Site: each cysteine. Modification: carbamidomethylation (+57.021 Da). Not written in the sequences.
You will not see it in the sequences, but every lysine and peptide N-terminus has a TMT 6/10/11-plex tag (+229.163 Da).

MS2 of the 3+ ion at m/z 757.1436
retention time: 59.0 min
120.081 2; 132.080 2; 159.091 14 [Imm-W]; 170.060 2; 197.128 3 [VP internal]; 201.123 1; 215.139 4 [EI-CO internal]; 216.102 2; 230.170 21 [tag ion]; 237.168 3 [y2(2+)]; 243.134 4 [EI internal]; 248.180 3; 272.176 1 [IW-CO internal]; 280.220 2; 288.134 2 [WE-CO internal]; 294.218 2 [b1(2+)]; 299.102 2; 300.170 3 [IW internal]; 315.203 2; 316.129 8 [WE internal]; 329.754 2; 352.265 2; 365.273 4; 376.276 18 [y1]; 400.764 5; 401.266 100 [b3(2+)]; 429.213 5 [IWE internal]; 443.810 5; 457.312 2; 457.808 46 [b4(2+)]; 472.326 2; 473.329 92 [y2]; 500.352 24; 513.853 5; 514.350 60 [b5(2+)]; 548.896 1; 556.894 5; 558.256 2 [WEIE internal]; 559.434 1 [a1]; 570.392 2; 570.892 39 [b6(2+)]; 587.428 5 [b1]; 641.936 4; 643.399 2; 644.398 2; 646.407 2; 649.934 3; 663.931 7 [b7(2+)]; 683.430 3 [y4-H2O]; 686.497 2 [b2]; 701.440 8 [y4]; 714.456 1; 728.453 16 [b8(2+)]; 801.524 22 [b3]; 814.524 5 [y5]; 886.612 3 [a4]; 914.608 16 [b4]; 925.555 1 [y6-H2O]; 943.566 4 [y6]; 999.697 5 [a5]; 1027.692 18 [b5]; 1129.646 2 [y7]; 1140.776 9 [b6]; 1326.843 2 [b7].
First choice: KVDLIIWEIEVPK
Probability: 99%
Formula: C100[13C]12H184N19[15N]3O26; Calculated mass: 2268.4066 Da; Precursor mass error: +1.1 ppm; Explained intensity: 86%; Cleavages seen: 11 of 12; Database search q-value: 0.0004; Protein: A-kinase anchor protein 1, mitochondrial (Akap1, O88884); Residues: 555-567; Species: Rattus norvegicus; Observed mass: 2268.409 Da; Residues the ladder does not order: E10-V11

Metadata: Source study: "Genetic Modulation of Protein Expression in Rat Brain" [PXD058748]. In terms of species, the sample is from Rattus norvegicus. Sample details: material: whole brain. Enzymatic digestion was performed using trypsin. Tandem mass spectra were obtained on Orbitrap Fusion by means of HCD fragmentation.